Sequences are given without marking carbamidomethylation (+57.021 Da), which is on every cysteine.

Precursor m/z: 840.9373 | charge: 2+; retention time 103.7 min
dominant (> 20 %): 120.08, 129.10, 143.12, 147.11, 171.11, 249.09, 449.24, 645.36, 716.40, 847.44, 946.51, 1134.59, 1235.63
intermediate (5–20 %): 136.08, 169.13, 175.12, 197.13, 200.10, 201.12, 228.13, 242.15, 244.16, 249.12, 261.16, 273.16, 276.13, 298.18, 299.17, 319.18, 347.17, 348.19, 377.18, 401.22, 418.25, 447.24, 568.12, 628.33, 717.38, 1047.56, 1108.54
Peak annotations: immonium F 120.08, y1-18 129.10, a2 143.12, y1 147.11, PV-28 internal 169.13, b2 171.11, PV internal 197.13, AAG internal 200.10, TV internal 201.12, b3 242.15, FT internal 249.12, y2 261.16, AGF internal 276.13, PVT internal 298.18, b4 299.17, AAGF internal 347.17, y3 348.19, AGFT internal 377.18, y4 449.24, y6-17 628.33, y6 645.36, y7 716.40, y8 847.44, y9 946.51, y10 1047.56, y11 1134.59, y12 1235.63
Peptide call: VAAGFTSTVMAPVTSNK
Certainty: high, 99%
Chemical formula: C73H121N19O24S
Calculated monoisotopic mass: 1679.8553 Da
Intensity explained: 78%
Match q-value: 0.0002
Source protein: Peptidyl-prolyl cis-trans isomerase 4 (cyn-4, P52012)
Location: 246-262
Neutral mass: 1679.860 Da
Residues the ladder does not order: V1-A2, P12-V13

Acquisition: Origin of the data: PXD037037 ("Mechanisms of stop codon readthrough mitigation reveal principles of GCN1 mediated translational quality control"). Organisms in this study: Caenorhabditis elegans and Homo sapiens. The digesting enzyme was trypsin. MS/MS on Q Exactive HF, fragmentation by HCD.